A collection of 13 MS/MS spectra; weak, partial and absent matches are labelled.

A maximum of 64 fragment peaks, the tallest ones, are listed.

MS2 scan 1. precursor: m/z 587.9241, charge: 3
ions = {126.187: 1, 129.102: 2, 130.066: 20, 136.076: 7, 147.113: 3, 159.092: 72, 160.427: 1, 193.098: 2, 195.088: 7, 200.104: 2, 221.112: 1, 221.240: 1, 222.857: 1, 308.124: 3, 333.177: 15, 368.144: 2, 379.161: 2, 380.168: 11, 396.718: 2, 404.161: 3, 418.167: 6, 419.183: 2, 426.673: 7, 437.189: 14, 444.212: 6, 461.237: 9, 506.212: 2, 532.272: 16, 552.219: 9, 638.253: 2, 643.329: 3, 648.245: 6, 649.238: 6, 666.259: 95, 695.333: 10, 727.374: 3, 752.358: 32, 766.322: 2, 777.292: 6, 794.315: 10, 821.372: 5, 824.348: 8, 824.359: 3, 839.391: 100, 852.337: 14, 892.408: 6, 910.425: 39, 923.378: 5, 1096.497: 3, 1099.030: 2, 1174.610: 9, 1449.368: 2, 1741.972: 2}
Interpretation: HGGGAGN(deam)NWASGYAQGEK - fairly high, 90%; HGGGAGNN(deam)WASGYAQGEK - very low, 5%
Same sequence; the site is what is uncertain.
Ion assignments, taking the likeliest candidate: 129.102: y1-H2O, 136.076: Imm-Y, 147.113: y1, 159.092: Imm-W, 195.088: b2, 200.104: internal AQ, 308.124: internal SGY, 333.177: y3, 379.161: internal ASGY, 380.168: b5, 419.183: b6-H2O, 426.673: b9++, 437.189: b6, 444.212: y4-NH3, 461.237: y4, 532.272: y5, 552.219: b7, 648.245: b8-H2O, 649.238: b8-NH3, 666.259: b8, 695.333: y6, 752.358: y7, 821.372: y8-H2O, 824.348: a9, 839.391: y8, 852.337: b9, 892.408: y9-H2O, 910.425: y9, 923.378: b10, 1096.497: y10

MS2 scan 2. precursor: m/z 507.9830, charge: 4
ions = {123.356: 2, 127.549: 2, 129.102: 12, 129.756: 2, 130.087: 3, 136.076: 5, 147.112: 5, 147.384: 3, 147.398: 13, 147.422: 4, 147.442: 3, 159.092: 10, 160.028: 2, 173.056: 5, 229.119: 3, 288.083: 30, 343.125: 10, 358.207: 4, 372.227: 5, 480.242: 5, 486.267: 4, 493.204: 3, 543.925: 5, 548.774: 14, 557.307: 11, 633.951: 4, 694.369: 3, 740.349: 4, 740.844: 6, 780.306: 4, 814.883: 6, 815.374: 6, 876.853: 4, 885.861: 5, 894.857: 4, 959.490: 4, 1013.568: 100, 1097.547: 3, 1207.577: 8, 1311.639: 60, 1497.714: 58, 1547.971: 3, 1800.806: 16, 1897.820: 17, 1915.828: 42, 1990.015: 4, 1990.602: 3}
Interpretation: LN(deam)GDMWSQHHQHAAGPNK - fairly high, 90%
Ion assignments: 129.102: y1-H2O, 130.087: y1-NH3, 147.112: y1, 159.092: Imm-W, 173.056: internal N(deam)G, 229.119: b2, 288.083: internal N(deam)GD, 358.207: y3, 480.242: y9++, 486.267: y5, 548.774: y10++, 557.307: y6, 694.369: y7, 740.349: y13-H2O++, 740.844: y13-NH3++, 814.883: y14++, 959.490: y9, 1207.577: y11-NH3, 1311.639: y12, 1497.714: y13, 1800.806: y16, 1897.820: y17-H2O, 1915.828: y17

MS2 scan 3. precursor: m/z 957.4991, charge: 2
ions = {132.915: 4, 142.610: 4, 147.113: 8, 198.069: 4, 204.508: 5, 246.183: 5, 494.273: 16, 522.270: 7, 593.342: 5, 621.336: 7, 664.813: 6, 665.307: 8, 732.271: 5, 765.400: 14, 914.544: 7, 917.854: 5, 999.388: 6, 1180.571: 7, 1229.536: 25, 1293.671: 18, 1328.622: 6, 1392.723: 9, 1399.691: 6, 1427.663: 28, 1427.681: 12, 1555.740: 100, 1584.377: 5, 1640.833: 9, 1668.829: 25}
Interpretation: VGIDHVLNDEDVVQIVK and a sodium ion in place of a proton (+21.982 Da), position not fixed by the fragments - fairly high, 90%
Ion assignments: 147.113: y1, 246.183: y2, 494.273: a5, 522.270: b5, 593.342: a6, 621.336: b6, 664.813: b12++, 765.400: y13++, 1180.571: y10, 1229.536: b11, 1293.671: y11, 1328.622: b12, 1392.723: y12, 1399.691: a13, 1427.681: b13, 1555.740: b14, 1640.833: a15, 1668.829: b15

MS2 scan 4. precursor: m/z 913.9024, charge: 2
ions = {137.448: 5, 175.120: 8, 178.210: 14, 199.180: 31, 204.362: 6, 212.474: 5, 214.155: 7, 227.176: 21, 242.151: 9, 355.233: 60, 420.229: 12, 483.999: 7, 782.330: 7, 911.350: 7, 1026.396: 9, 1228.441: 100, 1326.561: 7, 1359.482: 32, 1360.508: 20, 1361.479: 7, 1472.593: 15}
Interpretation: LIQLMN(deam)SDESC(cam)DC(cam)IK - fairly high, 95%
Ion assignments: 199.180: a2, 214.155: internal IQ-CO, 227.176: b2, 242.151: internal IQ, 355.233: b3, 420.229: y3, 782.330: y6, 911.350: y7, 1026.396: y8, 1228.441: y10, 1359.482: y11, 1472.593: y12

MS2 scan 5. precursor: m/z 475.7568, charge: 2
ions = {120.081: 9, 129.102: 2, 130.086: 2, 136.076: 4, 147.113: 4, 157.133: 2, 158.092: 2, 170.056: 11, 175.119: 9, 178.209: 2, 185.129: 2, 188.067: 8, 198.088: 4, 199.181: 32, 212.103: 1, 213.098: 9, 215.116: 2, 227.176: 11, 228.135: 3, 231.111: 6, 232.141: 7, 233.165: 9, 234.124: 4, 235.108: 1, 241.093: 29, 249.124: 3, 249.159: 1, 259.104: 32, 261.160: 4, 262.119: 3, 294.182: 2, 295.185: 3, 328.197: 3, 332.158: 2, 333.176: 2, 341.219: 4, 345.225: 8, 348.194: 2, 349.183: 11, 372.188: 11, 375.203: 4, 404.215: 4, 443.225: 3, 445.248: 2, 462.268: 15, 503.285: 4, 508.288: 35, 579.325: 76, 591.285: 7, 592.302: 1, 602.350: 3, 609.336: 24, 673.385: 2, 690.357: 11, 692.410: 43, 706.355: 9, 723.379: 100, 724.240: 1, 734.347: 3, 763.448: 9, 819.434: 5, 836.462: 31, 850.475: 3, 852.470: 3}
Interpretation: (carb)-GSALAYLGR - fairly high, 85%
Ion assignments: 136.076: Imm-Y, 157.133: internal AL-CO, 158.092: y1-NH3, 170.056: b2-H2O, 175.119: y1, 185.129: internal AL, 188.067: b2, 215.116: y2-NH3, 231.111: a3, 232.141: y2, 235.108: internal AY, 241.093: b3-H2O, 259.104: b3, 328.197: y3-NH3, 345.225: y3, 348.194: internal LAY, 372.188: b4, 443.225: b5, 508.288: y4, 579.325: y5, 692.410: y6, 763.448: y7, 850.475: y8

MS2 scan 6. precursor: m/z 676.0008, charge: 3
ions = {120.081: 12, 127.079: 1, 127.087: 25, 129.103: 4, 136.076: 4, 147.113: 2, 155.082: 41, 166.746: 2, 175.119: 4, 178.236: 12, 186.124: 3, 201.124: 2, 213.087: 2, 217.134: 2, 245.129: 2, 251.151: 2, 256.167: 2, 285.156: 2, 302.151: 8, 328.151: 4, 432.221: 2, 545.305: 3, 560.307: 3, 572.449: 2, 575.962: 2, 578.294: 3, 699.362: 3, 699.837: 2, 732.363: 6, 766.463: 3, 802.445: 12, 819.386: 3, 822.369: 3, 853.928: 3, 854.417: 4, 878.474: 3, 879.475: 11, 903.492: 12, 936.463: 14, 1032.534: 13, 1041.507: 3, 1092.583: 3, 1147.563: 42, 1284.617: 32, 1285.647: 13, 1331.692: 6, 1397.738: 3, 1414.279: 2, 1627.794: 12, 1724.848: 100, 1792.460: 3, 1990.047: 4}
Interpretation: GPFPTELHDETGSLLQER - high, 99%
Ion assignments: 120.081: Imm-F, 127.087: a2, 155.082: b2, 175.119: y1, 201.124: internal SL, 217.134: internal PF-CO, 245.129: internal PF, 251.151: internal LH, 302.151: b3, 328.151: internal PTE, 432.221: y3, 545.305: y4, 578.294: internal PTELH, 699.362: y12++, 802.445: y7, 853.928: y15-H2O++, 854.417: y15-NH3++, 903.492: y8, 936.463: y16++, 1032.534: y9, 1147.563: y10, 1284.617: y11, 1627.794: y14, 1724.848: y15

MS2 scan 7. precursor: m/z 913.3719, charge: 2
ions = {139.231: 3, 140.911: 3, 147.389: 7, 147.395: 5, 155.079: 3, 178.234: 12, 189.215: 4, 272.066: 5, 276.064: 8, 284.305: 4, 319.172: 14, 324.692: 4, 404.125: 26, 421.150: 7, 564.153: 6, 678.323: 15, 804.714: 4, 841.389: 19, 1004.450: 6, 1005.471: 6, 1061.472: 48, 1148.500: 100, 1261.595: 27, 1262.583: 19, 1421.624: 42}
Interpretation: C(cam)DQC(cam)LSGYYMEVSGR isolated at M+1 - high, 99%
Ion assignments: 276.064: b2, 319.172: y3, 404.125: b3, 564.153: b4, 678.323: y6, 841.389: y7, 1004.450: y8, 1061.472: y9, 1148.500: y10, 1261.595: y11, 1421.624: y12

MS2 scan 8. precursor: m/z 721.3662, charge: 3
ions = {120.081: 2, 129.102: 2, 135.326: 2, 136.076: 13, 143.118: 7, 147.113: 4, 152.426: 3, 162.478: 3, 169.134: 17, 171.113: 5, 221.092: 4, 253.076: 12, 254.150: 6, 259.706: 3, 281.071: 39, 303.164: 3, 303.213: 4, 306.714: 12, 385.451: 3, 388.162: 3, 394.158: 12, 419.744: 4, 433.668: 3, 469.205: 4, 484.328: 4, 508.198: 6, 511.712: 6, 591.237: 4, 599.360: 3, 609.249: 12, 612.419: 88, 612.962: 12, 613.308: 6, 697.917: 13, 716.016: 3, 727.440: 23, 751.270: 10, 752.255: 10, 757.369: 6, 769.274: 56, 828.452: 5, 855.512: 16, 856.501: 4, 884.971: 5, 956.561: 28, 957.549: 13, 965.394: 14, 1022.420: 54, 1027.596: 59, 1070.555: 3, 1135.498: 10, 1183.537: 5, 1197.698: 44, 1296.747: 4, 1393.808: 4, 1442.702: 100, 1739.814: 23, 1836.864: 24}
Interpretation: C(pyrocam)HLNTC(cam)PVGIATQDPVLRK - medium, 75%
Ion assignments: 129.102: y1-H2O, 143.118: internal GI-CO, 147.113: y1, 171.113: internal GI, 253.076: a2, 254.150: internal PVG, 281.071: b2, 303.213: y2, 306.714: y5++, 394.158: b3, 419.744: y7-NH3++, 433.668: b7++, 508.198: b4, 511.712: b9++, 591.237: b5-H2O, 599.360: y11++, 609.249: b5, 612.419: y5, 727.440: y6, 751.270: b6-H2O, 752.255: b6-NH3, 769.274: b6, 855.512: y7, 884.971: y16++, 956.561: y8, 965.394: b8, 1022.420: b9, 1027.596: y9, 1135.498: b10, 1197.698: y11, 1296.747: y12, 1393.808: y13

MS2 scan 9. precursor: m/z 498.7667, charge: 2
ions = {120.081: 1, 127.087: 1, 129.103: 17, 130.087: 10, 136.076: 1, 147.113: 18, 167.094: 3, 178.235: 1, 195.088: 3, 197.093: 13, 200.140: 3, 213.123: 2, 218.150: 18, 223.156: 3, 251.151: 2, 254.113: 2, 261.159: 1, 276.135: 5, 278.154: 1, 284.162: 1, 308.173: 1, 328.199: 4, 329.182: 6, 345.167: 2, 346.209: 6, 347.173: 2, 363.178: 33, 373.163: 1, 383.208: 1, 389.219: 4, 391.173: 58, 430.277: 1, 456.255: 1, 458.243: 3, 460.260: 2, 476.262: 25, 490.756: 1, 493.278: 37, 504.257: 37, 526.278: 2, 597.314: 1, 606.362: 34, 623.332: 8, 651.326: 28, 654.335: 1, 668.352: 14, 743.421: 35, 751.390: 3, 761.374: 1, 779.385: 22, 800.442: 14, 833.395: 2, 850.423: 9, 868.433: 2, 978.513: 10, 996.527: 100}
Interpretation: VN(-nh3)GHIFQAK - medium, 75%
Ion assignments: 120.081: Imm-F, 129.103: y1-H2O, 130.087: y1-NH3, 147.113: y1, 167.094: internal GH-CO, 195.088: internal GH, 197.093: b2, 200.140: y2-H2O, 218.150: y2, 223.156: internal HI-CO, 251.151: internal HI, 254.113: b3, 261.159: internal IF, 276.135: internal FQ, 308.173: internal GHI, 328.199: y3-H2O, 329.182: y3-NH3, 346.209: y3, 347.173: internal FQA, 363.178: a4, 373.163: b4-H2O, 389.219: internal IFQ, 391.173: b4, 460.260: internal IFQA, 476.262: a5, 493.278: y4, 504.257: b5, 526.278: internal HIFQ, 606.362: y5, 623.332: a6, 651.326: b6, 743.421: y6, 751.390: a7, 761.374: b7-H2O, 779.385: b7, 800.442: y7, 833.395: b8-NH3, 850.423: b8, 996.527: parent

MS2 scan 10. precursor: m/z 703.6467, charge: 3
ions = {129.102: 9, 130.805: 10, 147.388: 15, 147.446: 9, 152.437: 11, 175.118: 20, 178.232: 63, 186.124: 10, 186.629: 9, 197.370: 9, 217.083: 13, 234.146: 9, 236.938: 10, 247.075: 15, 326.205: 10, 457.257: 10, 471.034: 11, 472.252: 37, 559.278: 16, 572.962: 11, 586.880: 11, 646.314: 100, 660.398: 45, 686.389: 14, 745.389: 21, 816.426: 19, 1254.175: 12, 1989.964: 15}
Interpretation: MDISESEIN(deam)GSEAVSSPEAR - fairly high, 90%
Ion assignments: 175.118: y1, 217.083: internal SE, 247.075: b2, 472.252: y4, 559.278: y5, 646.314: y6, 745.389: y7, 816.426: y8

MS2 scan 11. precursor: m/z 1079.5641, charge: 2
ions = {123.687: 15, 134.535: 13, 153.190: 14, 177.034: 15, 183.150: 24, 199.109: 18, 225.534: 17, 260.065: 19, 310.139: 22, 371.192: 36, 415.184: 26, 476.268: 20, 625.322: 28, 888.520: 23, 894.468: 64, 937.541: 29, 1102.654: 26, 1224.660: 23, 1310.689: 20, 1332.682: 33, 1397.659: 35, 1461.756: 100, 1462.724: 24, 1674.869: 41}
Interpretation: IEQLNVEN(deam)DTLLSTVAELR - medium, 80%
Ion assignments: 371.192: b3, 888.520: y8, 894.468: y16++, 1102.654: y10, 1332.682: y12, 1461.756: y13, 1674.869: y15

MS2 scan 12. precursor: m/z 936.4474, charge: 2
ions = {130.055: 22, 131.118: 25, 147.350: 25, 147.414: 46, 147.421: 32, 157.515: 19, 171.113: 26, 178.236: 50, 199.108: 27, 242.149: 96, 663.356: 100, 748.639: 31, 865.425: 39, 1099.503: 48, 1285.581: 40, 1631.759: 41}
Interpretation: IQPTFADAYSN(deam)MGNTLK - fairly high, 85%
Ion assignments: 171.113: internal PT-CO, 199.108: internal PT, 242.149: b2, 663.356: y6, 865.425: y8, 1099.503: y10, 1285.581: y12

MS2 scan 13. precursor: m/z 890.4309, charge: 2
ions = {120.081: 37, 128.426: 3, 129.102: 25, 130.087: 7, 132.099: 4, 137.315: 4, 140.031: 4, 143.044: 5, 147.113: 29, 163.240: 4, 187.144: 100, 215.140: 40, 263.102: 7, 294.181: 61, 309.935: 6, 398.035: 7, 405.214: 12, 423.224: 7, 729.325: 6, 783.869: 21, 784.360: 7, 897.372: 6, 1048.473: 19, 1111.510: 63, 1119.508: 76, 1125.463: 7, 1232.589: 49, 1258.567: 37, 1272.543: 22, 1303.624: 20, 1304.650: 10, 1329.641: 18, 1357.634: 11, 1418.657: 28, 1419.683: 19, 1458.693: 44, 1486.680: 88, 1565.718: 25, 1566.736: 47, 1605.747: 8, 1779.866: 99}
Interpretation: TIFDAIAQNDFVEFK with a sodium ion in place of a proton (+21.982 Da); the site is not settled - fairly high, 90%
Ion assignments: 120.081: Imm-F, 129.102: y1-H2O, 130.087: y1-NH3, 147.113: y1, 187.144: a2, 215.140: b2, 263.102: internal FD, 294.181: y2, 405.214: y3-H2O, 423.224: y3, 1048.473: y8, 1111.510: b10, 1119.508: y9, 1232.589: y10, 1258.567: b11, 1303.624: y11, 1329.641: a12, 1357.634: b12, 1418.657: y12, 1458.693: a13, 1486.680: b13, 1565.718: y13, 1779.866: parent

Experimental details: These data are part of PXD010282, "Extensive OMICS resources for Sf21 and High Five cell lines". The study covers Spodoptera frugiperda and Trichoplusia ni. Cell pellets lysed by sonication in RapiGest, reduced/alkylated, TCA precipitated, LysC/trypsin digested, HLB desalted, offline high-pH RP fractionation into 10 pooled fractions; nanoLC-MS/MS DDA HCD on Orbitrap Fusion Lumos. Cleavage enzyme: trypsin. Peaks come from MaxQuant's processed lists, in which most multiply charged fragments are given as 1+.